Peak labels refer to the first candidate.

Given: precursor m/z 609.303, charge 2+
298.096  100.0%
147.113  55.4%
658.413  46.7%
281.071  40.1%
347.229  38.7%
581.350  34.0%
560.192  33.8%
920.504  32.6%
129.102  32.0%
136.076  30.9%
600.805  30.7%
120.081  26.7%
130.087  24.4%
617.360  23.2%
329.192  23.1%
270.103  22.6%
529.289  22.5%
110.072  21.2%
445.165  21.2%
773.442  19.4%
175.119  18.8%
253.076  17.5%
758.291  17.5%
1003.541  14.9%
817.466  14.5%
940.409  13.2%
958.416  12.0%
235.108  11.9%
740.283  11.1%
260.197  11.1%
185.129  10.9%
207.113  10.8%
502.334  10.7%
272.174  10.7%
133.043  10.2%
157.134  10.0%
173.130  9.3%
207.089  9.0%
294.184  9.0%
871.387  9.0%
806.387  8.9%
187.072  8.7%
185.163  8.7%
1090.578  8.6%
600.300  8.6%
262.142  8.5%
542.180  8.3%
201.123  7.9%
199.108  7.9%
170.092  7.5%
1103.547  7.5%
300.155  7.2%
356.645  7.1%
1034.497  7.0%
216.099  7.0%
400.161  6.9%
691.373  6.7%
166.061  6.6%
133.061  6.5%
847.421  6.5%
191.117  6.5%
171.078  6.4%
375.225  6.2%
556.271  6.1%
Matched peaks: y1 147.113, y2 260.197, y3 347.229, y6 658.413, y7 773.442, y8 920.504, y9^2 529.289, b2 298.096, b3 445.165, b4 560.192, b6 758.291, b7 871.387, b8 958.416, y1-H2O 129.102, y1-NH3 130.087, b4-H2O 542.180, b6-H2O 740.283, b8-H2O 940.409, a1 133.043, a2 270.103, p-H2O^2 600.300, internal-IS-CO 173.130, internal-PT 199.108, internal-IS 201.123, internal-HFD 400.161, imm H 110.072, imm F 120.081
Potential peptides:
1. C[Carbamidomethyl]HFDPTISLK (0.99)
PTMs: carbamidomethylation on C1
Calculated monoisotopic mass: 1216.5910 Da
Intensity explained: 57%
Backbone bonds with an ion: 8 of 9
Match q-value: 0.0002
Protein's organism: Homo sapiens
Specificity: one end was not made by the enzyme

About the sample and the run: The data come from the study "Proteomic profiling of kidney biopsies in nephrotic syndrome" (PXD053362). The origin of the sample is Homo sapiens. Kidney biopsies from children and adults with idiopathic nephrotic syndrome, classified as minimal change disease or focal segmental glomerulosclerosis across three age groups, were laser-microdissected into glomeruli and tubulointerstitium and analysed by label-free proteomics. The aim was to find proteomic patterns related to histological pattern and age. Recorded for this sample: material: laser-microdissected kidney biopsy tissue (FFPE); clinical group: idiopathic nephrotic syndrome. Proteins were proteolysed with trypsin. How were the spectra acquired? On Orbitrap Exploris 480, using HCD.